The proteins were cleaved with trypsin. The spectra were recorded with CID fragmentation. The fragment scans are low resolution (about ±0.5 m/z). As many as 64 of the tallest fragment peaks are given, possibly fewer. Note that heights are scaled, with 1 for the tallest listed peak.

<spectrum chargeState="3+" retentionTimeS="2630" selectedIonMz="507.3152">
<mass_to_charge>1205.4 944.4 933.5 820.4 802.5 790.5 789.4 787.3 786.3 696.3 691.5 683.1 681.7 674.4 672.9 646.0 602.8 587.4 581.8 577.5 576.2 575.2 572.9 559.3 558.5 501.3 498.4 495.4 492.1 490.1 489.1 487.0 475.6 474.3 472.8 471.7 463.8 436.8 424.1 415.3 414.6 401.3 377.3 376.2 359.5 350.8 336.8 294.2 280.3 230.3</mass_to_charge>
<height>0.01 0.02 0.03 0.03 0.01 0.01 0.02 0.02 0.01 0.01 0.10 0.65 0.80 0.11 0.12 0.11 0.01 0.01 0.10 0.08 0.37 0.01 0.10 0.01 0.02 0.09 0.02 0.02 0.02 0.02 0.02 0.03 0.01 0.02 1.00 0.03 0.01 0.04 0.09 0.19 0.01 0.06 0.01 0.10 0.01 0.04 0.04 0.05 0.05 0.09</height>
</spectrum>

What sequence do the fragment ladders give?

A precursor at m/z 507.3152 with charge 3+ means a neutral mass of 1518.924 Da.

y series, C-terminal residue first, counted from water plus a proton (19.018):
y1 376.2: +357.2 = K(+229.16)
y3 576.2: +200.0 = possibly A + E, or L/I + S, or T + V
y4 691.5: +115.3 = D
y5 820.4: +128.9 = E
y6 933.5: +113.1 = L/I
Beyond the last y ion, up to the whole peptide (MH+): 586.4 = K(+229.16) with the terminal +229.16

Result: (+229.16)-K(+229.16)LED<200.0>K(+229.16), incomplete where a mass is shown. I and L are not distinguished.

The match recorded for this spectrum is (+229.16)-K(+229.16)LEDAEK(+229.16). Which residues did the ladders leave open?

200.0 = AE (calculated 200.080)
Whole peptide: calculated 1518.923 Da, measured 1518.924.

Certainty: 99%
Ion assignments: [(472.8, "b_4 2+"), (576.2, "y_3"), (415.3, "b_3 2+"), (674.4, "y_4-NH3"), (691.5, "y_4"), (376.2, "y_1"), (572.9, "b_6 2+"), (501.3, "precursor-H2O 3+"), (294.2, "b_1 2+"), (350.8, "b_2 2+"), (933.5, "y_6"), (820.4, "y_5"), (944.4, "b_4"), (377.3, "y_1 isotope")]